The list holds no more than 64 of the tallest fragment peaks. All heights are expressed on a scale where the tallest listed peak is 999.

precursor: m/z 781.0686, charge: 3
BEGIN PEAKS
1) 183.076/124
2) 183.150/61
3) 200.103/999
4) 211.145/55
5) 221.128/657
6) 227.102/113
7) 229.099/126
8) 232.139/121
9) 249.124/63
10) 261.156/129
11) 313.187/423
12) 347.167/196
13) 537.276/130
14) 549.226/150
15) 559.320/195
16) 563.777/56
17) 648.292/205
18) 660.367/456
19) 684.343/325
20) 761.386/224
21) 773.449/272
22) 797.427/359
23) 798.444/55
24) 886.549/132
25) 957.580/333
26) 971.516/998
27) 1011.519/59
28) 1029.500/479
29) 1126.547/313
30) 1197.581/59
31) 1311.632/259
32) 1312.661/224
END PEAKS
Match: TEVHYGSALAPMLPILVSN(+0.98)DGR - very likely
Chemical formula: C103H165N27O33S
Error: +2.4 ppm
Explained intensity: 33%
Measured neutral mass: 2340.184 Da
Order not fixed by the main ion series: T1-A10, M12-L13, P14-I15, S18-N19, G21-R22
Assigned peaks: {"y9+": 971.516, "b10+": 1029.500, "b11+": 1126.547, "y7+": 761.386, "y6+": 648.292, "y3+": 347.167, "y5+": 549.226, "y2+": 232.139, "b11++": 563.777}

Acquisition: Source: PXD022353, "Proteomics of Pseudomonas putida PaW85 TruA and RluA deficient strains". This one is from Pseudomonas putida KT2440. Recorded for this sample: strain: PaW85 (KT2440 isogenic); material: whole cells; genotype: truA deletion; medium: M9 glucose + casamino acids; time: mid-log phase. Digestion of the proteins employed trypsin. Data acquired on LTQ Orbitrap XL.